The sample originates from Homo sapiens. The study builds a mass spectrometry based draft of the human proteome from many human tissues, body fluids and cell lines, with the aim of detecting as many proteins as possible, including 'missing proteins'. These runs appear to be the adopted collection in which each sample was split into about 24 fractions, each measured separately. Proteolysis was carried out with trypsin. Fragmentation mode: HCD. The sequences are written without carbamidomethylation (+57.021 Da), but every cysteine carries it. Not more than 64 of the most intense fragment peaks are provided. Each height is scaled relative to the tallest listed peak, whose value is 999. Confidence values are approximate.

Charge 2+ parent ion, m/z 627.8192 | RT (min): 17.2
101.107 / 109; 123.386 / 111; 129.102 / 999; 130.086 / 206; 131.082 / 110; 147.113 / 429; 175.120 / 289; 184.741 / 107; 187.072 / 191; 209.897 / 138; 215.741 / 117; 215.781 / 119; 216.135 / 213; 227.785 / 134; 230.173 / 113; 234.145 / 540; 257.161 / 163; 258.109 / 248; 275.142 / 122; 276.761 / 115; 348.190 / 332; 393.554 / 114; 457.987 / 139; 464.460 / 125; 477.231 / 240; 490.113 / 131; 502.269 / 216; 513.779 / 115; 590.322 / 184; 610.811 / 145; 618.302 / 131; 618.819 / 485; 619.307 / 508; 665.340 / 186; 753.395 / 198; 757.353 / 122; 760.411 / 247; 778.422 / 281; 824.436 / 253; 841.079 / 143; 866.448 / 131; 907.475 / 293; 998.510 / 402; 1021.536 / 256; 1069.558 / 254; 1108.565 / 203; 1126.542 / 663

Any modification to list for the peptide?
Modifications to report: none.

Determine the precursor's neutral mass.
Evaluating 2 × (m/z − 1.00728) gives 1253.624 Da.

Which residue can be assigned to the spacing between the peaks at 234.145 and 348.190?
For a gap of 114.045, the match is asparagine (N), with residue mass 114.043.

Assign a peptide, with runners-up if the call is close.
KGASSAYLENSK, 0.99

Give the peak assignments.
147.113 -> y1; 234.145 -> y2; 348.190 -> y3; 477.231 -> y4; 590.322 -> y5; 1126.542 -> y11; 257.161 -> b3; 502.269 -> b6; 778.422 -> b8; 129.102 -> y1-H2O; 130.086 -> y1-NH3; 216.135 -> y2-H2O; 760.411 -> b8-H2O; 101.107 -> a1; 618.819 -> parent-H2O^2; 619.307 -> parent-NH3^2

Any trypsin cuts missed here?
No cut occurred after K1, so the count is 1.

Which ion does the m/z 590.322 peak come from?
The ion y5 accounts for m/z 590.322: the last 5 residues (LENSK), charge 1+.

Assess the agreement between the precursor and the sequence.
Using the theoretical m/z of 627.8199, one obtains an error of -1.1 ppm.